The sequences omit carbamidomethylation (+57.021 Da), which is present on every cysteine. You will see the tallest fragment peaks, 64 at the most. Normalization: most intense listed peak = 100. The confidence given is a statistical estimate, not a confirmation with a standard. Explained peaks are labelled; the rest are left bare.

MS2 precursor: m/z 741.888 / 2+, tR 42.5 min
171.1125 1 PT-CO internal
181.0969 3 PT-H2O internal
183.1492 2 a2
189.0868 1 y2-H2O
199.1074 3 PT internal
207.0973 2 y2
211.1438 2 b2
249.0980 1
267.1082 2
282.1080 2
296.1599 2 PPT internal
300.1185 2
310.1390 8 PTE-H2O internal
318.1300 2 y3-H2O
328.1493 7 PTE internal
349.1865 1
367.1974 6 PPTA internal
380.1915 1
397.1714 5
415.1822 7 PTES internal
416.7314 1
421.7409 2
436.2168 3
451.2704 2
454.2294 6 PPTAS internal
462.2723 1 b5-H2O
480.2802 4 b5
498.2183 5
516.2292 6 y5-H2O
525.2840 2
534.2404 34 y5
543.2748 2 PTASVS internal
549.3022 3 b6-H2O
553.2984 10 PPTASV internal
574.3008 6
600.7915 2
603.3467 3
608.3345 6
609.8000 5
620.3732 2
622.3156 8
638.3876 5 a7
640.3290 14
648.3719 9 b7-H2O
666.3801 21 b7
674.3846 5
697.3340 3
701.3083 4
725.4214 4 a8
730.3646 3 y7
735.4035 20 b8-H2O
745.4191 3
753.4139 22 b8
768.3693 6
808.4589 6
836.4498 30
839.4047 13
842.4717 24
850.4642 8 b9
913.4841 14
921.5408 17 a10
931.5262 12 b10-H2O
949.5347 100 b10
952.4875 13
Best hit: LPPTASVSPVPTEST
Match confidence: very high
Chemical formula: C65H107N15O24; Bonds covered: 7 of 14; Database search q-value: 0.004; Protein match: Nucleic acid binding protein (LOC102601596, M1CKN2); Protein positions: 81-95; Organism: Solanum tuberosum; Neutral mass: 1481.761 Da; Peptide ends: one end was not made by the enzyme; Order not fixed by the main ion series: L1-P2, P3-A5, S6-V7, P11-E13, S14-T15

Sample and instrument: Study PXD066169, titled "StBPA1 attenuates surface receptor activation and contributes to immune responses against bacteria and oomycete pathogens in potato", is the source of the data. Origin (species): Solanum tuberosum. Conditions of this sample: material: recombinant protein (GST-StBPA) in vitro kinase reaction; treatment: MBP-StBAK1 kinase domain. Protease: trypsin. The mass spectrometer was Q Exactive.